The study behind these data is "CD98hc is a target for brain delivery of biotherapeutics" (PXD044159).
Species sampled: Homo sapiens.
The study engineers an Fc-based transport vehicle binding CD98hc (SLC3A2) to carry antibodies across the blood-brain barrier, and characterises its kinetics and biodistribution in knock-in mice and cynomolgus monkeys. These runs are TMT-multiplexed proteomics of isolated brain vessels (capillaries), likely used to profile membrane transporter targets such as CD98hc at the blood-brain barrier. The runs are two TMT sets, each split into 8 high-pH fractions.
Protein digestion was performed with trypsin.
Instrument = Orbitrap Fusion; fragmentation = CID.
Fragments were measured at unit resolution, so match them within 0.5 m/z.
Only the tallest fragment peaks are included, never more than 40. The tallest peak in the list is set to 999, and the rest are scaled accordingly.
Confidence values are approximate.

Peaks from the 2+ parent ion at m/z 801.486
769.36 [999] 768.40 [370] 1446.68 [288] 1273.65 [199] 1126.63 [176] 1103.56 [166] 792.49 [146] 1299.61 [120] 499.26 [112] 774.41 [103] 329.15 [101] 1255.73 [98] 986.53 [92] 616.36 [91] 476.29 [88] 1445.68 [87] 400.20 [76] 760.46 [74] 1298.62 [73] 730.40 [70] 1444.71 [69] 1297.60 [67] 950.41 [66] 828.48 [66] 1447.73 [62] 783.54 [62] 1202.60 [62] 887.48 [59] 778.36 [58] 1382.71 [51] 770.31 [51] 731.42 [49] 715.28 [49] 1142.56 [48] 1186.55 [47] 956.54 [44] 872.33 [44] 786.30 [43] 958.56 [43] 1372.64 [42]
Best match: [TMT6plex]-VAVFQLVSSLPGR
Conf.: 0.99
PTMs: a TMT 6/10/11-plex tag on the N-terminus; Backbone bonds with an ion: 7 of 12; Source protein: Tectonin beta-propeller repeat-containing protein 2 (TECPR2, O15040); Protein positions: 101-113; Species: Homo sapiens; Precursor neutral mass: 1600.957 Da; Stretches of unproven order: S8-R13
Assigned peaks: 1273.65 = y12, 1103.56 = y10, 792.49 = prec-18^2, 499.26 = b3, 774.41 = b5, 329.15 = y3 or b1, 1255.73 = b10-18, 986.53 = b7, 616.36 = y6, 400.20 = b2, 828.48 = y8, 1202.60 = y11, 887.48 = b6, 715.28 = y7, 1142.56 = b9-18, 956.54 = y9, 958.56 = a7